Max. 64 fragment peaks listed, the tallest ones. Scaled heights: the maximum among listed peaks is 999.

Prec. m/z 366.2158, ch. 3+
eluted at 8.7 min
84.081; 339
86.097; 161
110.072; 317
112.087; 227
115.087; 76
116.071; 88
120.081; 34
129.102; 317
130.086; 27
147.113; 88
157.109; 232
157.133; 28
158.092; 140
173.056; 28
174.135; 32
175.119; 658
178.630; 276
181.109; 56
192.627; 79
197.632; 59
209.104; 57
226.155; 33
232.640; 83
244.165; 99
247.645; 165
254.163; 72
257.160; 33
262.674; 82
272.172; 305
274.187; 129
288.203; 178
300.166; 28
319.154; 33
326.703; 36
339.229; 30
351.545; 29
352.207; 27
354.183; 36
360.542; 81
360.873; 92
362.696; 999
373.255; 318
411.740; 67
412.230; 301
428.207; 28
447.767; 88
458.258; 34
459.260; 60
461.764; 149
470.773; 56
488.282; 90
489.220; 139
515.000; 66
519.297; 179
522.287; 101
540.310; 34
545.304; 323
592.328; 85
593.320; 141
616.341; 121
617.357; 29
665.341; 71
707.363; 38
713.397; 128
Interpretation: RRAPAGDVVR, 99%
Modified residues: none
Formula: C45H81N19O13
Calculated monoisotopic mass: 1095.6261 Da
Precursor mass error: -0.5 ppm
Intensity explained: 52%
Bond coverage: 9 of 9
From protein: CHAD domain-containing protein (FRAAL0601, Q0RT28)
Protein positions: 228-237
Protein's organism: Frankia alni
Measured neutral mass: 1095.626 Da
Residues the ladder does not order: none
Ions assigned: 112.087 = imm(R-NH3), 157.109 = b2^2, 158.092 = y1-NH3, 173.056 = internal GD, 175.119 = y1, 192.627 = b3^2, 232.640 = b4-NH3^2, 257.160 = y2-NH3, 274.187 = y2, 354.183 = b7-NH3^2, 360.542 = precursor-NH3^3, 360.873 = precursor-NH3^3 M+1, 362.696 = b7^2, 373.255 = y3, 412.230 = b8^2, 461.764 = b9^2, 470.773 = y9^2, 488.282 = y4, 545.304 = y5, 592.328 = b6-NH3, 616.341 = y6, 707.363 = b7-NH3, 713.397 = y7

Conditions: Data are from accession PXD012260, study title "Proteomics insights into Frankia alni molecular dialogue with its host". The analysed material came from Frankia alni ACN14a. Experimental condition: strain: ACN14a. The digest was prepared with trypsin. Instrument of acquisition: Q Exactive.